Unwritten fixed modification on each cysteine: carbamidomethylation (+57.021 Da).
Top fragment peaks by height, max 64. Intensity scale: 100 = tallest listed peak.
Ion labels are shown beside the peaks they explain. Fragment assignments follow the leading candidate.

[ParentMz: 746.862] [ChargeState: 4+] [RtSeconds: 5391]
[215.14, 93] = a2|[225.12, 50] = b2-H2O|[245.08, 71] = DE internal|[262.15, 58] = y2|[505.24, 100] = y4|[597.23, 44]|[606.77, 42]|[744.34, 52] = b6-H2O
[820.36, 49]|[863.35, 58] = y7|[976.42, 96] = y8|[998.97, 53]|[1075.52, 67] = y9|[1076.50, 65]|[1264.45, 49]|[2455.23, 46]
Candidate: ELDEQFVKDELAQLNHVIDQDNESR
Confidence: toss-up
Could also be: none

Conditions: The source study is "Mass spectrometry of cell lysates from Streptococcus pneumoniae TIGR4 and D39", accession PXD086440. Organisms in this study: Streptococcus pneumoniae TIGR4 and Streptococcus pneumoniae D39. The sample: strain: D39; genotype: wild type; material: cell lysate; extract: size-exclusion fractions 4-5, >10 kDa, SDS-PAGE band. The protein sample was treated with trypsin for digestion. Which instrument? Q Exactive HF.